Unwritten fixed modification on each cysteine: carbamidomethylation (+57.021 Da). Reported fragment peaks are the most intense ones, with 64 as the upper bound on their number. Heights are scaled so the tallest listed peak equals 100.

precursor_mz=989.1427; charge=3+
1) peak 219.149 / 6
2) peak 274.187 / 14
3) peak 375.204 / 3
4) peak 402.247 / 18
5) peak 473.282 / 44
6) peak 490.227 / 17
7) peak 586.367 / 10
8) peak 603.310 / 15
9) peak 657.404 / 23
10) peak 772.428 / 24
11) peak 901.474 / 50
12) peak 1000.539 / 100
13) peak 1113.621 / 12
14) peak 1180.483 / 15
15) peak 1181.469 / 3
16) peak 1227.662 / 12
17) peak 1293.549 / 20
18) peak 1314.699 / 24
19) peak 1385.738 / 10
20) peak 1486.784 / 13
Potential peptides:
* FVQDICGCEALWTASNIVEDAIAQVR | very strong
PTMs: only the fixed ones; Formula: C128H201N35O42S2; Calculated monoisotopic mass: 2964.4110 Da; Precursor mass error: -1.6 ppm; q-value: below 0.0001; Source protein: GMP synthase [glutamine-hydrolyzing] (guaA, Q88P21); Protein positions: 197-222; Species: Pseudomonas putida; Order taken from the database: F1-Q3, C6-A10, V25-R26
Ion assignments:
* 219.149 = a2
* 274.187 = y2
* 375.204 = b3
* 402.247 = y3
* 473.282 = y4
* 490.227 = b4
* 586.367 = y5
* 603.310 = b5
* 657.404 = y6
* 772.428 = y7
* 901.474 = y8
* 1000.539 = y9
* 1113.621 = y10
* 1180.483 = b10
* 1227.662 = y11
* 1293.549 = b11
* 1314.699 = y12
* 1385.738 = y13
* 1486.784 = y14

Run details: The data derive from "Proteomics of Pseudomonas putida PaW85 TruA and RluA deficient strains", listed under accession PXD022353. The biological source of the sample is Pseudomonas putida KT2440. Sample details: strain: PaW85 (KT2440 isogenic); material: whole cells; genotype: wild type; medium: M9 glucose + casamino acids; time: mid-log phase. The protease here was trypsin. Mass spectrometer used: LTQ Orbitrap XL.